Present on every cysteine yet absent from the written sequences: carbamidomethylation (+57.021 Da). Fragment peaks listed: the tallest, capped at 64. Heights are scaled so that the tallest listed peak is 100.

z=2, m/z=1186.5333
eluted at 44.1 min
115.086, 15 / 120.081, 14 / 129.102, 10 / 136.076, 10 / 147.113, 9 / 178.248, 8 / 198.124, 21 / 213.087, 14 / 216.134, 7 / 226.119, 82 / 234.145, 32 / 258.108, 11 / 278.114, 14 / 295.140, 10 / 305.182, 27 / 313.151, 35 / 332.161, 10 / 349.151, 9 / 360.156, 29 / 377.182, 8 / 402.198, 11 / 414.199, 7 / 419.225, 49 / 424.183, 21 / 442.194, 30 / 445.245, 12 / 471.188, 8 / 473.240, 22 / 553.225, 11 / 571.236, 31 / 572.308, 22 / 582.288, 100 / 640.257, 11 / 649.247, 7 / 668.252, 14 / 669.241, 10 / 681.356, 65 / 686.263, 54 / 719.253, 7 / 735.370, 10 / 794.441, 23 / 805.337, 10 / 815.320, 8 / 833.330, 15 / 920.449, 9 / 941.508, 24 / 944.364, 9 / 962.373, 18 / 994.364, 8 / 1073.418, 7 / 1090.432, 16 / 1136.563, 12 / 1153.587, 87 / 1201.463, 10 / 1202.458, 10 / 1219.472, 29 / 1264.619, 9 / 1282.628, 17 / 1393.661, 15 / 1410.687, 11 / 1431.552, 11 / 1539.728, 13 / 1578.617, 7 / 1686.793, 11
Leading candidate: PQSEEDFEQEPDFIVYNASK
Confidence: 99%
Could also be: none
Modified residues: none | Formula: C105H150N24O39 | Error: +1.2 ppm | Taxon: Prevotella intermedia | Order taken from the database: P1-Q2, P11-D12
Marked peaks:
115.086, 15 "?" / 120.081, 14 "immonium F" / 129.102, 10 "y1-H2O" / 136.076, 10 "immonium Y" / 147.113, 9 "y1" / 178.248, 8 "?" / 198.124, 21 "a2" / 213.087, 14 "internal PD" / 216.134, 7 "y2-H2O" / 226.119, 82 "b2" / 234.145, 32 "y2" / 258.108, 11 "internal EQ" / 278.114, 14 "internal YN" / 295.140, 10 "b3-H2O" / 305.182, 27 "y3" / 313.151, 35 "b3" / 332.161, 10 "?" / 349.151, 9 "internal YNA" / 360.156, 29 "internal PDF" / 377.182, 8 "internal VYN" / 402.198, 11 "y4-NH3" / 414.199, 7 "a4" / 419.225, 49 "y4" / 424.183, 21 "b4-H2O" / 442.194, 30 "b4" / 445.245, 12 "?" / 471.188, 8 "?" / 473.240, 22 "internal PDFI" / 553.225, 11 "b5-H2O" / 571.236, 31 "b5" / 572.308, 22 "internal PDFIV" / 582.288, 100 "y5" / 640.257, 11 "?" / 649.247, 7 "?" / 668.252, 14 "b6-H2O" / 669.241, 10 "b6-NH3" / 681.356, 65 "y6" / 686.263, 54 "b6" / 719.253, 7 "?" / 735.370, 10 "internal PDFIVY" / 794.441, 23 "y7" / 805.337, 10 "a7" / 815.320, 8 "b7-H2O" / 833.330, 15 "b7" / 920.449, 9 "?" / 941.508, 24 "y8" / 944.364, 9 "b8-H2O" / 962.373, 18 "b8" / 994.364, 8 "?" / 1073.418, 7 "?" / 1090.432, 16 "b9" / 1136.563, 12 "y10-NH3" / 1153.587, 87 "y10" / 1201.463, 10 "b10-H2O" / 1202.458, 10 "b10-NH3" / 1219.472, 29 "b10" / 1264.619, 9 "y11-H2O" / 1282.628, 17 "y11" / 1393.661, 15 "y12-NH3" / 1410.687, 11 "y12" / 1431.552, 11 "b12" / 1539.728, 13 "y13" / 1578.617, 7 "b13" / 1686.793, 11 "y14"

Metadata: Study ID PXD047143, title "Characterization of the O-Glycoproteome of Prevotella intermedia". The material is from Prevotella intermedia ATCC 25611 = DSM 20706. Sample conditions: strain: ATCC 25611. Proteins were subjected to digestion with trypsin. Measurements were performed with Orbitrap Fusion Lumos as the instrument.